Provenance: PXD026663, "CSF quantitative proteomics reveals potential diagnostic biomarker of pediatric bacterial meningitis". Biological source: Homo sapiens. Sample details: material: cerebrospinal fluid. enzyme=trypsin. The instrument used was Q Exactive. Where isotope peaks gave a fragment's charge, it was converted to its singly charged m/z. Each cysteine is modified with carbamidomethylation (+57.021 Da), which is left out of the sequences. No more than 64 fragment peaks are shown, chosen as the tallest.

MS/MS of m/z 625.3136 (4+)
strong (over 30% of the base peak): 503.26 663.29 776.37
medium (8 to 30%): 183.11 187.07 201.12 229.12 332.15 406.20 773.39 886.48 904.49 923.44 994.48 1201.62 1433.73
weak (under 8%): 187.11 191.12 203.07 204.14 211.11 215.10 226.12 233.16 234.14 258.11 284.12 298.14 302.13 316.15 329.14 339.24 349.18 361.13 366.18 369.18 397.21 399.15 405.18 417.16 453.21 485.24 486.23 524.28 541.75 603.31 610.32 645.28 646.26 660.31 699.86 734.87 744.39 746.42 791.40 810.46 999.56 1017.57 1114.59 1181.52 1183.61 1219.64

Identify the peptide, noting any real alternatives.
EVGTPHGIILDSVDAAFICPGSSR [99%]

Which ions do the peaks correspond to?
503.26 is y(5), 663.29 is y(6), 776.37 is y(7), 886.48 is b(9)-H2O, 923.44 is y(8), 201.12 is a(2), 773.39 is b(8)-H2O, 1201.62 is b(12)-H2O, 229.12 is b(2), 406.20 is y(4), 1433.73 is b(14), 332.15 is y(6) 2+, 904.49 is b(9), 187.07 is int. DA, 994.48 is y(9), 302.13 is int. DSV, 203.07 is int. DS, 187.11 is int. SV, 999.56 is b(10)-H2O, 1114.59 is b(11)-H2O, 646.26 is y(6)-NH3, 1219.64 is b(12), 417.16 is int. DSVD, 486.23 is y(5)-NH3, 298.14 is int. LDS-H2O, 791.40 is b(8), 369.18 is b(4)-H2O, 258.11 is int. DAA, 660.31 is b(7)-H2O, 284.12 is int. DSV-H2O, 485.24 is y(5)-H2O, 215.10 is int. VD, 405.18 is int. DAAF, 645.28 is y(6)-H2O, 329.14 is int. PGSS, 211.11 is b(2)-H2O, 316.15 is int. LDS, 1017.57 is b(10), 349.18 is y(3), 610.32 is b(12) 2+

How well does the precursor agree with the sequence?
That is an error of -0.7 ppm, since the calculated m/z is 625.3141.

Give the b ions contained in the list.
b2, b8, b9, b10, b12 and b14.